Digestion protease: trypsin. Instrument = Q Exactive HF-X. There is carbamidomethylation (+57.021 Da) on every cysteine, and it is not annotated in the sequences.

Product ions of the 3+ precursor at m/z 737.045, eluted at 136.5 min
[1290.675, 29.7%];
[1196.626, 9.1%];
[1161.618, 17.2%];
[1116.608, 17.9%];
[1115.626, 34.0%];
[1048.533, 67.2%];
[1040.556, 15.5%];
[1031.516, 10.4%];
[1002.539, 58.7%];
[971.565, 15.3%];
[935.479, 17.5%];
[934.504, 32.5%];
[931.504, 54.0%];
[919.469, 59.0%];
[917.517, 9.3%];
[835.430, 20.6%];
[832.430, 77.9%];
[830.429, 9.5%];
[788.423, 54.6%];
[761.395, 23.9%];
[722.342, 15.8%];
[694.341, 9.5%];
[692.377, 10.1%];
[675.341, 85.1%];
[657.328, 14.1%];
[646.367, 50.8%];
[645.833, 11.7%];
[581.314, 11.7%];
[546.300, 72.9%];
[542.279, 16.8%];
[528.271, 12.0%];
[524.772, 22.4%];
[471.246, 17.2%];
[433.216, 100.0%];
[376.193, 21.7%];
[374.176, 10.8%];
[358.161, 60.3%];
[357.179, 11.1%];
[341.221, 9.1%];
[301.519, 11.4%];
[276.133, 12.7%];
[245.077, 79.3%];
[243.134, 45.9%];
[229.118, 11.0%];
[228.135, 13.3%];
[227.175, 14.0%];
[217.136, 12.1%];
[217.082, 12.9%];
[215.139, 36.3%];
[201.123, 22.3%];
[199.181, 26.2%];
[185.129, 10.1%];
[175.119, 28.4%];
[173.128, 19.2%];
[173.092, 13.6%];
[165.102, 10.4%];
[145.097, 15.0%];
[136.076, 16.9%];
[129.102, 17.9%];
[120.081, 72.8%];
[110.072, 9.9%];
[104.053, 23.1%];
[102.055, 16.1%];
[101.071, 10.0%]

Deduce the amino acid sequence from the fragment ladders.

Precursor neutral mass is 2208.113 Da (m/z 737.045, charge state 3+).

y ions, from the C-terminus, starting at water plus a proton (19.018):
y1 175.119: +156.101 = R
y3 376.193: +201.074 = maybe N + S; order not shown
y4 433.216: +57.023 = G
y5 546.300: +113.084 = L/I
y6 675.341: +129.041 = E
y7 788.423: +113.082 = L/I
y8 919.469: +131.046 = M
Step from the last y ion to MH+: 1289.65 = an unresolved gap

Series: b; read from: N-terminus; start: a proton (1.007):
b2 243.134: +242.127 = maybe E + L/I, or K + N; order not shown
b3 357.179: +114.045 = N
b ion 722.342: +365.163 = an unresolved gap
b ion 835.430: +113.088 = L/I
b ion 934.504: +99.074 = V
b ion 1048.533: +114.029 = N
b ion 1161.618: +113.085 = L/I
b ion 1290.675: +129.057 = E

Result: [242.127]N[365.163]LVNLEMLELG[201.074]R, incomplete where a mass is shown. Mass does not tell L from I, so L stands for either.

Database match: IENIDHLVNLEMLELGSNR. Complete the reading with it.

Gap 242.127 -> IE (242.127)
Gap 365.163 -> IDH (365.170)
Gap 201.074 -> SN (201.075)
Total: 2208.121 Da calculated, 2208.113 Da from the precursor.

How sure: 99%
Ions assigned: 102.055 imm(E); 104.053 imm(M); 110.072 imm(H); 175.119 y1+; 201.123 internal ID-CO; 215.139 a2+; 228.135 internal NI; 229.118 internal ID; 243.134 b2+; 357.179 b3+; 374.176 internal LEM; 376.193 y3+; 433.216 y4+; 524.772 b9++; 546.300 y5+; 581.314 b10++; 645.833 b11++; 657.328 y6-H2O+; 675.341 y6+; 722.342 b6+; 788.423 y7+; 832.430 b14++; 835.430 b7+; 919.469 y8+; 934.504 b8+; 1031.516 b9-NH3+; 1048.533 b9+; 1161.618 b10+; 1290.675 b11+